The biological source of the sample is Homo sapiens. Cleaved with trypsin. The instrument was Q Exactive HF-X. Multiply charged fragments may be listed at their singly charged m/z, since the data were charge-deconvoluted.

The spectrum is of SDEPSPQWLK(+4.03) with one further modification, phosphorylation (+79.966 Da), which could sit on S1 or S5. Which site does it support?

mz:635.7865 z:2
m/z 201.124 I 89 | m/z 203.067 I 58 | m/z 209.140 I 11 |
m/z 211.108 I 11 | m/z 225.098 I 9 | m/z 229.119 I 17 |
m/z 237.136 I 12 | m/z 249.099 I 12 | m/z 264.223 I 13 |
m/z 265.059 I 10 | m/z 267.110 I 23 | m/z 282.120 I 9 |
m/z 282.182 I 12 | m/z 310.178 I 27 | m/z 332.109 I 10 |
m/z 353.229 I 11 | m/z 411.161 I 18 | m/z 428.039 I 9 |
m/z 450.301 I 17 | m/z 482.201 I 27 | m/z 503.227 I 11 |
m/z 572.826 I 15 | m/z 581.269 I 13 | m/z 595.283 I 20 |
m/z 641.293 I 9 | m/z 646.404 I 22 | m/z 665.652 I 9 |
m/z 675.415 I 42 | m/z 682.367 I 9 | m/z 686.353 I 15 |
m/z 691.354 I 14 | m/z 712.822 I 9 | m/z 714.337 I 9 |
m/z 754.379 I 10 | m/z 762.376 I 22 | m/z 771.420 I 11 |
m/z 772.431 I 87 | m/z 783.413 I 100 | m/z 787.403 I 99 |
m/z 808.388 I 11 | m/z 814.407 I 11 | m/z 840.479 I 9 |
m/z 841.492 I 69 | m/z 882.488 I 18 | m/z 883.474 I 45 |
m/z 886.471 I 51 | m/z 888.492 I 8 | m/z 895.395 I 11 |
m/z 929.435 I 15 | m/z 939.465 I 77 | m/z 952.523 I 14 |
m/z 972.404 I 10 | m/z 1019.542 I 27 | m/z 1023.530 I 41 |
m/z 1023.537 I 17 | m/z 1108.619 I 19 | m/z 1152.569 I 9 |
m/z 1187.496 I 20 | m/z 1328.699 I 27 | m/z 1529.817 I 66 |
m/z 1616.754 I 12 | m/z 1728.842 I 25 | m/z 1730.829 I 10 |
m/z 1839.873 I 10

The location is S5: SDEPS(+79.97)PQWLK(+4.03). b2 at 203.067, b3 at 332.109 and y7 at 939.465 can be matched with the modification on S5, but not with it on S1.

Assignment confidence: 0.99
Peak assignments: b2 203.067, y2 264.223, b3 332.109, y3 450.301, y5 675.415, y7-H3PO4 841.492, y7 939.465